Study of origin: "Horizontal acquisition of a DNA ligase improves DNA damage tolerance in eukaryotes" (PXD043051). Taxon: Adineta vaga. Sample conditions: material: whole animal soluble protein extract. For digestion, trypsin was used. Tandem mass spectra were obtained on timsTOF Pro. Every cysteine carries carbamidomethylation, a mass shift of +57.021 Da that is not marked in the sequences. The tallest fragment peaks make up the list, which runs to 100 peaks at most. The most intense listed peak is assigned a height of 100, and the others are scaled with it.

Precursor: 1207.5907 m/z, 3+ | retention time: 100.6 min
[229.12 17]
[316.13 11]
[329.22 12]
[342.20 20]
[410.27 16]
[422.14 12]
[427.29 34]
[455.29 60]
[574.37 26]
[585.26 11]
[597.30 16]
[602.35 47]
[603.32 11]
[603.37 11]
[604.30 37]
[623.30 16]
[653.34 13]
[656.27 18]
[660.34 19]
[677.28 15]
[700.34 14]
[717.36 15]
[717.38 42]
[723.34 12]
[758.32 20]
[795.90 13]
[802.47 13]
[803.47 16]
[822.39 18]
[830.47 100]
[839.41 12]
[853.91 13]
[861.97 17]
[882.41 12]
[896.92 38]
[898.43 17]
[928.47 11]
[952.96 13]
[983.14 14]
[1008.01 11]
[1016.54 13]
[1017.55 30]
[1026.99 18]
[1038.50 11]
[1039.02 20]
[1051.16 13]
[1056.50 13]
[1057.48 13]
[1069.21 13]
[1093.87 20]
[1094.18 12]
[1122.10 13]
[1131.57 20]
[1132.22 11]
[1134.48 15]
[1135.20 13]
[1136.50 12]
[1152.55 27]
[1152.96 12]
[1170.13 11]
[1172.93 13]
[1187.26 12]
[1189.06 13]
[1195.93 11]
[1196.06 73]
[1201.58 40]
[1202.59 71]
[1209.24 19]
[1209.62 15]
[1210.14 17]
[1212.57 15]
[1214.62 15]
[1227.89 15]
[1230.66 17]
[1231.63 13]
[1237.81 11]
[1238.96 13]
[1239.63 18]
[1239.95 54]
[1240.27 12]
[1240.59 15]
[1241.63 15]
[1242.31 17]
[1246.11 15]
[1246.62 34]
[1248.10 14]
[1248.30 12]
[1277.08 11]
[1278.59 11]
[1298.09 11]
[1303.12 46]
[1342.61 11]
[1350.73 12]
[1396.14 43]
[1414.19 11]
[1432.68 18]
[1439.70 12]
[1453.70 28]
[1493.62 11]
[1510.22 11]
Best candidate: LDIIFDLWDVSNDGLLDQNELAHLISAM(ox)YDR [strong]
Mods: oxidation on M28; Calculated monoisotopic mass: 3619.7505 Da; Precursor error: -0.1 ppm; Bonds covered: 13 of 30; Neutral mass: 3619.750 Da; Stretches of unproven order: L1-D2, N12-L15, L16-E20, L21-I25, S26-R31
Labelled peaks: 758.32 is y6 | 653.34 is y11^2 | 952.96 is y16^2 | 1152.55 is y20^2 | 1196.06 is y21^2 | 1303.12 is y23^2 | 1396.14 is y24^2 | 1510.22 is y26^2 | 229.12 is b2 | 342.20 is b3 | 455.29 is b4 | 602.35 is b5 | 717.38 is b6 | 830.47 is b7 | 1016.54 is b8 | 1131.57 is b9 | 1230.66 is b10 | 427.29 is a4 | 802.47 is a7 | 1201.58 is prec-H2O^3